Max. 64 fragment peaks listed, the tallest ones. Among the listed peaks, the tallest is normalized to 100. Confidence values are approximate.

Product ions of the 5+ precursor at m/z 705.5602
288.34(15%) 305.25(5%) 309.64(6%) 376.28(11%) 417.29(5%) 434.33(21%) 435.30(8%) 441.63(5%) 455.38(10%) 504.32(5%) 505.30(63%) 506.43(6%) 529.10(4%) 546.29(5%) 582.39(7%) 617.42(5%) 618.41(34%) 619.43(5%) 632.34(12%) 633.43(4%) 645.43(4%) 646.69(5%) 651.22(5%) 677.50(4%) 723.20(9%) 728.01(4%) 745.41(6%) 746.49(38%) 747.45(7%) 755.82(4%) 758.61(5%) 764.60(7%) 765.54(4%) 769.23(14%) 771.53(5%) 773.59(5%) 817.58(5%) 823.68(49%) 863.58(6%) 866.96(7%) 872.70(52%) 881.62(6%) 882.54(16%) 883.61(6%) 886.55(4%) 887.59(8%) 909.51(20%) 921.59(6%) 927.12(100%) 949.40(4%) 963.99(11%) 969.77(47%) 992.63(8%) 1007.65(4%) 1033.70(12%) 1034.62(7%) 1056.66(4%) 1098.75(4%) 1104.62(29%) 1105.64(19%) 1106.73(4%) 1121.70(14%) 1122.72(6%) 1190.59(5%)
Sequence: (itraq8)-EALQYFYFLRDEK(itraq8)DSQGENM(ox)FLR
Confidence: 0.99
Modified residues: an iTRAQ 8-plex tag on the N-terminus, an iTRAQ 8-plex tag on K13 and oxidation on M20
Molecular formula: C145[13C]14H239N39[15N]2O47S
Precursor mass error: -1.6 ppm
Explained intensity: 59%
Assigned peaks: 288.34 y2 | 417.29 y3-H2O | 434.33 b1 | 435.30 y3 | 455.38 b5++ | 505.30 b2 | 506.43 b2 isotope | 582.39 y4 | 618.41 b3 | 619.43 b3 isotope | 746.49 b4 | 747.45 b4 isotope | 769.23 y16+++ | 872.70 y18+++ | 882.54 y7 | 883.61 y7 isotope | 887.59 y12++ | 909.51 b5 | 927.12 y19+++ | 969.77 y20+++ | 1056.66 b6

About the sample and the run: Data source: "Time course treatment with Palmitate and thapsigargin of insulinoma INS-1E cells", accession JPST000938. The sample is from Rattus rattus. Proteolysis was carried out with trypsin. How were the spectra acquired? On LTQ Orbitrap Velos, using CID. The fragment scans are low resolution (about ±0.5 m/z).